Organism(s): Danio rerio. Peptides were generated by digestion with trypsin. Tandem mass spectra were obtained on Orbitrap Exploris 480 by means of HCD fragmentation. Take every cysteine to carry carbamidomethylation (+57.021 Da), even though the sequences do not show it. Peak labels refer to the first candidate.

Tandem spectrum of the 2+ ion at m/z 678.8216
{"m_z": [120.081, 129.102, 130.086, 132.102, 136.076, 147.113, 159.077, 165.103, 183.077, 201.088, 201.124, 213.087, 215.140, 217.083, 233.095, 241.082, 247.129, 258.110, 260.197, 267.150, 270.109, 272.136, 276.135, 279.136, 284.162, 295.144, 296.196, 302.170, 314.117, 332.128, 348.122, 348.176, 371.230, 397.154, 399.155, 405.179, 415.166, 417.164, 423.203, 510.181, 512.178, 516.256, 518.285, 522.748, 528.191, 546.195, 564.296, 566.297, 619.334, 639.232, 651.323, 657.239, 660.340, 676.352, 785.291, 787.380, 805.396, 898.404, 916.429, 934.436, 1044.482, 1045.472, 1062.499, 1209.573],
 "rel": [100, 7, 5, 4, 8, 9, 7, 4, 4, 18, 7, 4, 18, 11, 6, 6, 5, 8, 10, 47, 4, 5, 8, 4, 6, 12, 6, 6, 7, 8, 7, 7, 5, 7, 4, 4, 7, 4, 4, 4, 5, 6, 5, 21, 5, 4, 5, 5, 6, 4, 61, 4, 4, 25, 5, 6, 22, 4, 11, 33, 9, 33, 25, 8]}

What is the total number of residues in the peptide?
11 residues long.

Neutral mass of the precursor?
Using (m/z − 1.00728) × 2, the mass is 1355.629 Da.

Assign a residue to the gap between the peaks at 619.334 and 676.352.
Subtraction gives 57.018, which matches the residue mass of glycine (G) (57.021).

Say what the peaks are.
147.113	y1
260.197	y2
518.285	y4
619.334	y5
676.352	y6
805.396	y7
934.436	y8
1062.499	y9
1209.573	y10
295.144	b2
423.203	b3
129.102	y1-H2O
130.086	y1-NH3
371.230	y3-H2O
787.380	y7-H2O
916.429	y8-H2O
1044.482	y9-H2O
1045.472	y9-NH3
522.748	y9-H2O++
267.150	a2
159.077	internal GT
258.110	internal QE
276.135	internal FQ
405.179	internal FQE
417.164	internal EEGT
120.081	Imm-F

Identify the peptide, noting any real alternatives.
FFQEEGTEELK
Match probability: 0.99

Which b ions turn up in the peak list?
b2 and b3.

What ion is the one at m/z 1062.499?
m/z 1062.499 is y9: the last 9 residues (QEEGTEELK), charge 1+.

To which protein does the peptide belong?
26S proteasome non-ATPase regulatory subunit 12 (psmd12, Q8AW07), residues 213 to 223.